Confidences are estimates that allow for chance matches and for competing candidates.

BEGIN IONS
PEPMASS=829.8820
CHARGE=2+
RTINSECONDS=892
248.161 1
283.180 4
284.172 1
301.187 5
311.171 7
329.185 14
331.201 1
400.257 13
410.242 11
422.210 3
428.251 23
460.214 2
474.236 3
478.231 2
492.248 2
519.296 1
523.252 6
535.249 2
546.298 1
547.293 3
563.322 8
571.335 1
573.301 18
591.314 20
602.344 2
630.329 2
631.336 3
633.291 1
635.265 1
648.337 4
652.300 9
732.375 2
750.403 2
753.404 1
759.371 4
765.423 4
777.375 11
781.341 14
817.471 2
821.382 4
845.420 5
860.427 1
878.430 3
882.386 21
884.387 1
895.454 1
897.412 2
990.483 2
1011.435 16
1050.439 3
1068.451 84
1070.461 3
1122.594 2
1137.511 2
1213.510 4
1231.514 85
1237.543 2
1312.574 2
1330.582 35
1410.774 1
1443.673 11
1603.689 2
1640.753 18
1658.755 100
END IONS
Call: GGTIVYGETEETC(pam)TK, probability 0.90
Mods: propionamide on C13
Calculated monoisotopic mass: 1657.7505 Da
Error: -0.6 ppm
Residues whose order the peaks leave open: G1-T3, T14-K15
Fragment ions:
* 1658.755 = p
* 1231.514 = y10
* 1068.451 = y9
* 1330.582 = y11
* 428.251 = b5
* 882.386 = y7
* 591.314 = b6
* 573.301 = b6-H2O
* 1011.435 = y8
* 329.185 = b4
* 781.341 = y6
* 400.257 = a5
* 777.375 = b8
* 410.242 = b5-H2O
* 1443.673 = y12
* 652.300 = y5
* 563.322 = a6
* 311.171 = b4-H2O
* 523.252 = y4
* 301.187 = a4
* 821.382 = p-NH3 2+
* 1213.510 = y10-H2O
* 648.337 = b7
* 759.371 = b8-H2O
* 422.210 = y3
* 1050.439 = y9-H2O
* 878.430 = b9
* 1237.543 = b12
* 1312.574 = y11-H2O
* 630.329 = b7-H2O
* 860.427 = b9-H2O
* 635.265 = y5-NH3
* 248.161 = y2

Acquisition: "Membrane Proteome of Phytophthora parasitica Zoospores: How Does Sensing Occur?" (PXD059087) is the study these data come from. The sample was taken from Phytophthora nicotianae. The study asks which membrane proteins of Phytophthora parasitica zoospores could mediate environmental sensing, and whether they are polarized between flagella and cell body. Flagella and cell bodies were separated by vortexing, enriched for membrane proteins, gel-fractionated into bands and analysed by label-free LC-MS/MS in four biological replicates per fraction. Sample details: material: zoospore cell body membrane fraction; time: zoospore stage; medium: V8 liquid medium, then 2% water agar for 7 days, zoospores released in water; extract: membrane-enriched (Mem-PER), SDS-PAGE gel band in-gel tryptic digest. Proteins were cut into peptides with trypsin. The data come from timsTOF Pro.